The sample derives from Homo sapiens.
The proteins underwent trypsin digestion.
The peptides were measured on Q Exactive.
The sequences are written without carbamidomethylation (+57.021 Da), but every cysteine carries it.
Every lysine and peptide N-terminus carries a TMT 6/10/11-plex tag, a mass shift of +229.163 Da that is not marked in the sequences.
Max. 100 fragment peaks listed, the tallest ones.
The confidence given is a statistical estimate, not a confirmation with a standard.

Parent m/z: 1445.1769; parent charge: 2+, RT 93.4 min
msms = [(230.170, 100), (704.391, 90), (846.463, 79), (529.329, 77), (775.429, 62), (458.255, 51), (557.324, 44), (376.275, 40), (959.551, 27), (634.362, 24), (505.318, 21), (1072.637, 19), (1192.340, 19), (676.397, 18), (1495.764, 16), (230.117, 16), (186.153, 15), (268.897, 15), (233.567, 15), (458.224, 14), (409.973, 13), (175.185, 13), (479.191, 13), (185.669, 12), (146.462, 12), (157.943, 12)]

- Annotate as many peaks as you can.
  intact tag 230.170
y1 376.275
b3 458.255
y2 505.318
a4 529.329
b4 557.324
y3 634.362
a5 676.397
b5 704.391
b6 775.429
b7 846.463
b8 959.551
b9 1072.637

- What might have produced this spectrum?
  GGNVFAALIQDQS[Phospho]EEEEEEEK (near certain, 99%)

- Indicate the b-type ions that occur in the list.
  b3, b4, b5, b6, b7, b8 and b9.